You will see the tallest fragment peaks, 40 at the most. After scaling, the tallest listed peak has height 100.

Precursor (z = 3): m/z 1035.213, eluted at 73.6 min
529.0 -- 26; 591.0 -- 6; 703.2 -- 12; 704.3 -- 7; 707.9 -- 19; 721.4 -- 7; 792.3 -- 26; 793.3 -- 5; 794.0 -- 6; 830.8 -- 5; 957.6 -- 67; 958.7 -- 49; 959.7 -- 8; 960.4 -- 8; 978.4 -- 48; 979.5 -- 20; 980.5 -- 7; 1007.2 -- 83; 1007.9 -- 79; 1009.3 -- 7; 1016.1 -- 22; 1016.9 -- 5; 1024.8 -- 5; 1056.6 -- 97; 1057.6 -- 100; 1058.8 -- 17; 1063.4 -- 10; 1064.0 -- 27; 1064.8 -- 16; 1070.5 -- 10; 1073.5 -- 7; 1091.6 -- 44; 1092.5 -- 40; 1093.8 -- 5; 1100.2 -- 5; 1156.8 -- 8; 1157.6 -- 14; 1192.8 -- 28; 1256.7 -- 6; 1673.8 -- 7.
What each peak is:
- 529.0: y8^2
- 721.4: b6
- 792.3: b7
- 793.3: b7 13C
- 960.4: b9-H2O
- 978.4: b9
- 979.5: b9 13C
- 1007.2: y15^2
- 1024.8: b17^2
- 1056.6: y8
- 1063.4: a10 or y16^2
- 1073.5: b10-H2O
- 1091.6: b10
- 1156.8: y18^2
- 1673.8: b16-NH3
Ranking:
#1 (ac)-SDEFSLADALPEQSSAK(tmt)PPAVTNTK(tmt) (confidence 0.90)
Chemical formula: C130[13C]8H221N31[15N]2O47 | Explained intensity: 41% | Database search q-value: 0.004

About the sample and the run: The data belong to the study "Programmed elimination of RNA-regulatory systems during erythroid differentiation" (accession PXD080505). The study covers Homo sapiens and Mus musculus. Sample conditions: material: sorted blood reticulocytes; method: TMT multiplexed, SPS-MS3 with FAIMS; fraction: BPRP fraction 12. Proteins were subjected to digestion with trypsin. Fragmentation | CID. Fragments were measured at unit resolution, so match them within 0.5 m/z.